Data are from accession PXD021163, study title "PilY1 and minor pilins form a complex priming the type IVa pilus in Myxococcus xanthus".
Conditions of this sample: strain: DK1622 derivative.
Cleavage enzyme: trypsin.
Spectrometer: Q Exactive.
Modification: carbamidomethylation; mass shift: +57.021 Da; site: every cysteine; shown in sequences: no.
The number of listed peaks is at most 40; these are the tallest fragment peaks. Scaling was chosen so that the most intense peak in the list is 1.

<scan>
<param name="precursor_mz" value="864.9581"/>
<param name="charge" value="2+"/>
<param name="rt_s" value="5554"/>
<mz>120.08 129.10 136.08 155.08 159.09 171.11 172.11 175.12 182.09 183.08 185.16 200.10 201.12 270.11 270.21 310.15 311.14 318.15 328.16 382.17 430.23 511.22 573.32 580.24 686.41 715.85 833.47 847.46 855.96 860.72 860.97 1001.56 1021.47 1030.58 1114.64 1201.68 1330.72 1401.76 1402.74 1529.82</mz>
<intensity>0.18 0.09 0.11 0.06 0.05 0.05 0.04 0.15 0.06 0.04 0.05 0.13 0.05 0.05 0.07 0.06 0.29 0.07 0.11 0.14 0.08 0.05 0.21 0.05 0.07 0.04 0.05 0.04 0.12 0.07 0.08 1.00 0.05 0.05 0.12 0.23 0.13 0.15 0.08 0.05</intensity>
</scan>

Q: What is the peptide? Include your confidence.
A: QAQAESLPAFLPMGLR
Match probability: 99%

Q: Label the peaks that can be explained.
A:
mz,ion
175.12,y1
573.32,y5
686.41,y6
833.47,y7
1001.56,y9
1114.64,y10
1201.68,y11
1330.72,y12
1401.76,y13
1529.82,y14
200.10,b2
328.16,b3
182.09,b2-H2O
183.08,b2-NH3
310.15,b3-H2O
311.14,b3-NH3
382.17,b4-NH3
172.11,a2
855.96,precursor-H2O++
171.11,internal GL
201.12,internal SL
120.08,imm(F)

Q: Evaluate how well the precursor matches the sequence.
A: Against the calculated m/z of 864.9587, the error is -0.7 ppm.